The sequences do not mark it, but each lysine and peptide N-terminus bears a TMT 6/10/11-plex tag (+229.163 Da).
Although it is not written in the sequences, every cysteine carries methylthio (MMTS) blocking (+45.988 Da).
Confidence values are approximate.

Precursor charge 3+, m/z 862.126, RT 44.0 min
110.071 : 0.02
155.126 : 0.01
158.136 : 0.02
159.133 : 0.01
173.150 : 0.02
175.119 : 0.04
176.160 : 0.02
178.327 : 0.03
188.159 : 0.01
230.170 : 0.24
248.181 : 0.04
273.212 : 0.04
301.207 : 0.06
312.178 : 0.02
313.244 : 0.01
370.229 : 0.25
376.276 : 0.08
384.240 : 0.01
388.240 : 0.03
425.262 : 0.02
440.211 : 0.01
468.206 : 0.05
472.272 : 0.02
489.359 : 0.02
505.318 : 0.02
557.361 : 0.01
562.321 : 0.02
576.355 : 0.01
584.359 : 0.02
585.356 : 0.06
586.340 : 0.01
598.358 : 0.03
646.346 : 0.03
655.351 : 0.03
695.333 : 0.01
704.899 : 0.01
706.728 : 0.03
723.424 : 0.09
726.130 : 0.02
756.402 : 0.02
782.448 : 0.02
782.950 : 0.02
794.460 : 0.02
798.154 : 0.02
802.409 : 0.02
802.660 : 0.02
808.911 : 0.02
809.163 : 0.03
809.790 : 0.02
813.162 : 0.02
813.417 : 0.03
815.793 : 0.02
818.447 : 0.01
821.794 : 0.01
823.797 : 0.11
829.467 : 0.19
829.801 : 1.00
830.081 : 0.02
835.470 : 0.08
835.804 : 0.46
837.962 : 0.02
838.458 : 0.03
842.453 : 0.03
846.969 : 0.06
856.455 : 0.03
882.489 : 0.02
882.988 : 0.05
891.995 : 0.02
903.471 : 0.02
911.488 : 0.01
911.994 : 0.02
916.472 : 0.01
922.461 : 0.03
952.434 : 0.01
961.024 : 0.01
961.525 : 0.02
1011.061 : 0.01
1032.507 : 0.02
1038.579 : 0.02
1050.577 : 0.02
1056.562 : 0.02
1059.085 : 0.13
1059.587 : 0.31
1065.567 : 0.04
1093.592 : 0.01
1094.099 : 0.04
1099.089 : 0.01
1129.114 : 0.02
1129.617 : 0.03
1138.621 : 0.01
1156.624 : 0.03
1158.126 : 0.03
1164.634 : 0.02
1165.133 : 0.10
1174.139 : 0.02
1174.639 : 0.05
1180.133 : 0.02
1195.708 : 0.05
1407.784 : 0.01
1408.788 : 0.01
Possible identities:
1. AS[Phospho]PVVEERPDKDFAEK - 0.99
Formula: C103[13C]12H186N24[15N]3O37P
Monoisotopic mass: 2583.3554 Da
Bonds covered: 13 of 15
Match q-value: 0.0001
Order taken from the database: P3-V4, P9-D10
Fragment matches:
- 230.170: intact tag
- 273.212: a1
- 301.207: b1
- 370.229: b2-H3PO4
- 376.276: y1
- 440.211: a2
- 468.206: b2
- 505.318: y2
- 576.355: y3
- 598.358: y6 2+
- 646.346: b10-H3PO4 2+
- 695.333: b10 2+
- 723.424: y4
- 782.448: y9 2+
- 782.950: y9 2+ 13C
- 794.460: b6-H3PO4
- 829.467: precursor-H3PO4 3+
- 837.962: y10-H2O 2+
- 838.458: y5
- 846.969: y10 2+
- 856.455: precursor-NH3 3+
- 882.489: b12-H3PO4 2+
- 882.988: b12-H3PO4 2+ 13C
- 903.471: internal-PDKDFA
- 911.488: y11 2+
- 911.994: y11 2+ 13C
- 961.024: y12 2+
- 961.525: y12 2+ 13C
- 1050.577: y14-NH3 2+
- 1059.085: y14 2+
- 1059.587: y14 2+ 13C
- 1093.592: y15-H3PO4 2+
- 1195.708: y6
- 1407.784: y8
- 1408.788: y8 13C

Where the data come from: organism=Mus musculus. Sample details: strain: C57BL/6J; material: quadriceps muscle; extract: TiO2 phosphopeptide enrichment (acetyl-lysine flow-through); sex: male; mixed groups: young, aged, aged + Corylin, pooled reference. For digestion, trypsin was used. Acquisition was done on Orbitrap Fusion Lumos.